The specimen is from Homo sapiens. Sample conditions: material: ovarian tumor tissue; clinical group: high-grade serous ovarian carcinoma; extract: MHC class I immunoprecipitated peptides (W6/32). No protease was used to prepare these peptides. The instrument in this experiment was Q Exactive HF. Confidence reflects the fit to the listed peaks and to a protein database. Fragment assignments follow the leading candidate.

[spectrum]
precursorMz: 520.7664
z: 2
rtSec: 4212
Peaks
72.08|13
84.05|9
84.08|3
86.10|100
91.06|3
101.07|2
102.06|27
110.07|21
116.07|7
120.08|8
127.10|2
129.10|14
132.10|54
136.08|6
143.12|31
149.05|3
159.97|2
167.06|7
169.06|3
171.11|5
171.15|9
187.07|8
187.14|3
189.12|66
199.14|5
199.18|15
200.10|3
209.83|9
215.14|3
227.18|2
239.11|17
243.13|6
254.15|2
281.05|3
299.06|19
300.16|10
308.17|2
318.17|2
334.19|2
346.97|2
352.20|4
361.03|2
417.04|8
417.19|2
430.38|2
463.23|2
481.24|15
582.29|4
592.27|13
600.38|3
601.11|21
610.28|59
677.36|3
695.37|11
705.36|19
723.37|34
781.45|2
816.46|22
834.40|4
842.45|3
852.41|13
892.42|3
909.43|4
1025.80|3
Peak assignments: y1 (132.10), y2 (189.12), y3 (318.17), b2 (239.11), b3 (352.20), b4 (481.24), b5 (610.28), b6 (723.37), b7 (852.41), b8 (909.43), y2-H2O (171.11), y3-H2O (300.16), b3-H2O (334.19), b4-H2O (463.23), b5-H2O (592.27), b6-H2O (705.36), b7-H2O (834.40), a5 (582.29), a6 (695.37), int EG-H2O (169.06), int EG (187.07), int TI-CO (187.14), int TI (215.14), int IE (243.13), imm E-H2O (84.05), imm L/I (86.10), imm E (102.06), imm H (110.07)
Top candidate: HTIEEIEGL
Chance of being right: 0.99
Error: -0.3 ppm; Backbone bonds with an ion: 7 of 8; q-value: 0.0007; Protein: Alpha-actinin-4 (ACTN4, O43707); Location: 558-566; Order taken from the database: H1-T2